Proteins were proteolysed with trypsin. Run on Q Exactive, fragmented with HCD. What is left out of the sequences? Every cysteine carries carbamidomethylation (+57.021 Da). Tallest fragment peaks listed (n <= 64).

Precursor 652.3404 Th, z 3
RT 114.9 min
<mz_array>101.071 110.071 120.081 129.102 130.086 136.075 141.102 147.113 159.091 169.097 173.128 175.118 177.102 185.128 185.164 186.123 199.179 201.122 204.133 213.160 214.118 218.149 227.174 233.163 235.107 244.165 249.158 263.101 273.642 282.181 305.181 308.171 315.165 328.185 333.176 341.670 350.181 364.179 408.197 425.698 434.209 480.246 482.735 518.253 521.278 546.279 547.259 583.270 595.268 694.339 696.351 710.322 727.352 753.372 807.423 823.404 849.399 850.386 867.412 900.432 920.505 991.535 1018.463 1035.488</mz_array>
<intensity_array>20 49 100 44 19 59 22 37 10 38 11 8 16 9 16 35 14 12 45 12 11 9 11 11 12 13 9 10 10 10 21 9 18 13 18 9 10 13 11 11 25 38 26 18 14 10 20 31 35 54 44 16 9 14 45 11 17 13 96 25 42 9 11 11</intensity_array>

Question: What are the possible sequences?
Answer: NVGHLMTNPAILVDFEGK, 99%

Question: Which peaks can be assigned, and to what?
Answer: 120.081 is immonium F, 867.412 is b8, 694.339 is y6, 110.071 is immonium H, 807.423 is y7, 204.133 is y2, 129.102 is y1-H2O, 920.505 is y8, 480.246 is y4, 169.097 is int. PA, 147.113 is y1, 595.268 is y5, 186.123 is a2, 482.735 is b9 2+, 434.209 is b8 2+, 141.102 is int. PA-CO, 130.086 is y1-NH3, 315.165 is y3-H2O, 518.253 is b10 2+, 333.176 is y3, 849.399 is b8-H2O, 185.164 is int. LV-CO, 521.278 is b5, 199.179 is int. IL-CO, 753.372 is b7, 850.386 is b8-NH3, 328.185 is int. LVD, 235.107 is int. DF-CO, 213.160 is int. LV, 425.698 is b8-NH3 2+, 1035.488 is b10, 408.197 is b4, 1018.463 is b10-NH3, 227.174 is int. IL, 214.118 is b2, 263.101 is int. DF, 282.181 is int. PAI, 991.535 is y9, 185.128 is int. AI, 308.171 is int. GHL

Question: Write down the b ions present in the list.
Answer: b2, b4, b5, b7, b8, b9 and b10.